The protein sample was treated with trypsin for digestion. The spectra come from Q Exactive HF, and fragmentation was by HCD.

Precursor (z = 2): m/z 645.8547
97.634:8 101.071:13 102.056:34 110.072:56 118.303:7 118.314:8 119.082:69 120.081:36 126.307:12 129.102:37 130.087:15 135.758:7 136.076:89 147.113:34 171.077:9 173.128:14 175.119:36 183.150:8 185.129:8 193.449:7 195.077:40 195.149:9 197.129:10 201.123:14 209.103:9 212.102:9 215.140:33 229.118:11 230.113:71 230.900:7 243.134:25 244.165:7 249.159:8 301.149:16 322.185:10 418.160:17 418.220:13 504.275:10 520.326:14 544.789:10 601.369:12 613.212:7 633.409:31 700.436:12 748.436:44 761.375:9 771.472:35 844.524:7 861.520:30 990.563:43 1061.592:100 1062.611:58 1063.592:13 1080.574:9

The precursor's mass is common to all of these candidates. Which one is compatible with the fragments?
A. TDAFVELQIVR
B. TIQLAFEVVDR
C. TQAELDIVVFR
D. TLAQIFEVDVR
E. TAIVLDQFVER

C.

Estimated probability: 0.99
Identified fragments: immonium Q at 101.071, immonium E at 102.056, immonium F at 120.081, y1 at 175.119, b2-H2O at 212.102, b2 at 230.113, b3 at 301.149, y2 at 322.185, y4 at 520.326, y5 at 633.409, y6 at 748.436, y7 at 861.520, y8 at 990.563, y9 at 1061.592